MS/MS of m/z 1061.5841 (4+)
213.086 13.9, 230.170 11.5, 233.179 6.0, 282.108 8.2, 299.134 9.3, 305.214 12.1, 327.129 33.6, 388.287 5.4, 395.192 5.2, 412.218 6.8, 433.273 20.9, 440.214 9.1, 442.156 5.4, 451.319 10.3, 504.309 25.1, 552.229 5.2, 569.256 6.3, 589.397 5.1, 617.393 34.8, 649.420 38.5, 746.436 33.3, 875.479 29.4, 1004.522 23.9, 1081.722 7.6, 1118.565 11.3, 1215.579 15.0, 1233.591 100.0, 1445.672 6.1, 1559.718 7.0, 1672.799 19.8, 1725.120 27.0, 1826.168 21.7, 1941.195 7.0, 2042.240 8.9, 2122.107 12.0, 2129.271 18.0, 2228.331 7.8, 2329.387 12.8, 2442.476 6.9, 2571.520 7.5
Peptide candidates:
  (tmtpro)-QAIEEEGGDPDNIELTVSTDTPNK(tmtpro)K(tmtpro)PTK(tmtpro) | very strong
Modifications: a TMTpro tag on the N-terminus, a TMTpro tag on K24, a TMTpro tag on K25 and a TMTpro tag on K28; Elemental formula: C159[13C]28H308N38[15N]8O63; Precursor error: +1.4 ppm; Explained intensity: 89%; Cleavages seen: 22 of 27; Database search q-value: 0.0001; Residues the ladder does not order: P10-D11, P22-K24, P26-T27
Marked peaks: 213.09 int(DP); 305.21 whole tag; 327.13 int(PDN); 433.27 b1; 440.21 int(PDNI); 442.16 int(DPDN); 451.32 y1; 504.31 b2; 569.26 int(PDNIE); 589.40 a3; 617.39 b3; 649.42 y3; 746.44 b4; 875.48 b5; 1004.52 b6; 1081.72 y4; 1118.57 b8; 1215.58 b9-H2O; 1233.59 b9; 1445.67 b11; 1559.72 b12; 1672.80 b13; 1725.12 y7; 1826.17 y8; 1941.20 y9; 2042.24 y10; 2129.27 y11; 2228.33 y12; 2329.39 y13; 2442.48 y14; 2571.52 y15

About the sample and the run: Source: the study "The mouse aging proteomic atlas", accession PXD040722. Species sampled: Mus musculus. The sample: strain: C57BL/6J; genotype: wild type; mixed in run: ages 6, 15, 24 and 30 months. Peptides were produced with trypsin as the protease. Acquisition instrument: Orbitrap Fusion Lumos.